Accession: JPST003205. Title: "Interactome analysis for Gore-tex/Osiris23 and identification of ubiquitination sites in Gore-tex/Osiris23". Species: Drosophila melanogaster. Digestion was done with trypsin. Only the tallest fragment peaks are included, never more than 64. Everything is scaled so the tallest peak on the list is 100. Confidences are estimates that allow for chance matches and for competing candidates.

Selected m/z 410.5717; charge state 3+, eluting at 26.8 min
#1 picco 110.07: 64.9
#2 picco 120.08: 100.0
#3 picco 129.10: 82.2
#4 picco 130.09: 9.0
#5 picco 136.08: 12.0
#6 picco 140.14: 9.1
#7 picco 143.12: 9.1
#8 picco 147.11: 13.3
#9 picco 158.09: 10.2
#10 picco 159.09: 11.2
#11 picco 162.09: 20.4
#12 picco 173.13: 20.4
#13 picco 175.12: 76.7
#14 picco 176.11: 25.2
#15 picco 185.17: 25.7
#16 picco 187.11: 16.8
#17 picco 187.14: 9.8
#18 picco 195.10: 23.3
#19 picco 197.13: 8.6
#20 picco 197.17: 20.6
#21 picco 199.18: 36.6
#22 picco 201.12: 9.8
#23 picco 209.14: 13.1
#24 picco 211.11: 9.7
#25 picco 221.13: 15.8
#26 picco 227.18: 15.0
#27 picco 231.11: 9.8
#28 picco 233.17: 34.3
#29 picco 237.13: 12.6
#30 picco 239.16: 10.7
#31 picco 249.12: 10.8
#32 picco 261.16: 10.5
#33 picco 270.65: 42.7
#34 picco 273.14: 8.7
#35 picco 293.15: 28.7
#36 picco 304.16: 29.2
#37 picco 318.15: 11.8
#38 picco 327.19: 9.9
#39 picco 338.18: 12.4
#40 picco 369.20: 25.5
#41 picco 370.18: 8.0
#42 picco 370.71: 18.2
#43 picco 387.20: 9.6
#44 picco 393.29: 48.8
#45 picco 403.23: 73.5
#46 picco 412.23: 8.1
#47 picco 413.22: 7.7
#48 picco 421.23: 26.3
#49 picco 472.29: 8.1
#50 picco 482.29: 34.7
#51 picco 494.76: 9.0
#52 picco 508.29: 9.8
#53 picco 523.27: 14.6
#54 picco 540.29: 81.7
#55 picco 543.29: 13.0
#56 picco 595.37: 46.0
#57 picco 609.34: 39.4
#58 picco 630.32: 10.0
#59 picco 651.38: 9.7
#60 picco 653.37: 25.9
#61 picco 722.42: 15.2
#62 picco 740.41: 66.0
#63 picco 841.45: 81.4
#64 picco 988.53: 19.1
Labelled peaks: 175.12 y1 | 304.16 y2 | 403.23 y3 | 540.29 y4 | 270.65 y4 2+ | 653.37 y5 | 327.19 y5 2+ | 740.41 y6 | 370.71 y6 2+ | 841.45 y7 | 421.23 y7 2+ | 988.53 y8 | 494.76 y8 2+ | 158.09 y1-NH3 | 412.23 y7-H2O 2+ | 472.29 b4-H2O | 173.13 int(SL-CO) | 201.12 int(SL) | 209.14 int(HV-CO) | 221.13 int(FT-CO) | 231.11 int(FT-H2O) | 233.17 int(LF-CO) | 237.13 int(HV) | 249.12 int(FT) | 261.16 int(LF) | 338.18 int(SLH) | 110.07 imm H | 120.08 imm F
Ranked matches:
* KLFTSLHVER (high, 99%)
PTMs: none
Bonds covered: 8 of 9
From protein: Dolichyl-phosphate beta-glucosyltransferase (wol, Q9VLQ1)
Neutral mass: 1228.693 Da